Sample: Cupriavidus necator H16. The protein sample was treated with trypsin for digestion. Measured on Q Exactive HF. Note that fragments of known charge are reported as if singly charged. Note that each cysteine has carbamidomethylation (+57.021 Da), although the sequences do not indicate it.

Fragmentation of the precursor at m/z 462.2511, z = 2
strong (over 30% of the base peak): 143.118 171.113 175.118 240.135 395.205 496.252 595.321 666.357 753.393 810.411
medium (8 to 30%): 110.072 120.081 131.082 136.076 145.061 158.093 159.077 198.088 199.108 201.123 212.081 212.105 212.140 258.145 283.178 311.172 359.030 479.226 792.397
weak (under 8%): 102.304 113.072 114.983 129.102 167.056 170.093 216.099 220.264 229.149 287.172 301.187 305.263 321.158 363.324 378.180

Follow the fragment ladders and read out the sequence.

Given a precursor m/z of 462.2511 and a charge of 2+, the neutral mass equals 922.488 Da.

y fragments, read from the C-terminus, starting with one water and one proton (19.018):
y1 175.118: +156.100 = R
y3 395.205: +220.087 = a gap that fits G + Y (order open)
y4 496.252: +101.047 = T
y5 595.321: +99.069 = V
y6 666.357: +71.036 = A
y7 753.393: +87.036 = S
y8 810.411: +57.018 = G
Going from the last y ion to the whole peptide (MH+): 113.08 = L/I

For the b series, read from the N-terminus and start from a proton (1.007):
b2 171.113: +170.106 = a gap that fits A + V, or G + L/I (order open)
b3 258.145: +87.032 = S

These singly charged ions give only part of the sequence: LGSAVT(220.087 Da)R. Each L may be isoleucine.

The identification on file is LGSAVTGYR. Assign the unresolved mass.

GY weighs 220.085, for the gap of 220.087.
The peptide's calculated mass is 922.487 Da.

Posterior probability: 0.99
Annotated peaks: [(131.082, "internal SA-28"), (136.076, "Imm-Y"), (143.118, "a(2)"), (145.061, "internal GS"), (158.093, "y(1)-17"), (159.077, "internal SA"), (171.113, "b(2)"), (175.118, "y(1)"), (198.088, "internal GSA-18"), (201.123, "internal VT"), (216.099, "internal GSA"), (240.135, "b(3)-18"), (258.145, "b(3)"), (311.172, "b(4)-18"), (321.158, "y(2)-17"), (378.180, "y(3)-17"), (395.205, "y(3)"), (479.226, "y(4)-17"), (496.252, "y(4)"), (595.321, "y(5)"), (666.357, "y(6)"), (753.393, "y(7)"), (792.397, "y(8)-18"), (810.411, "y(8)")]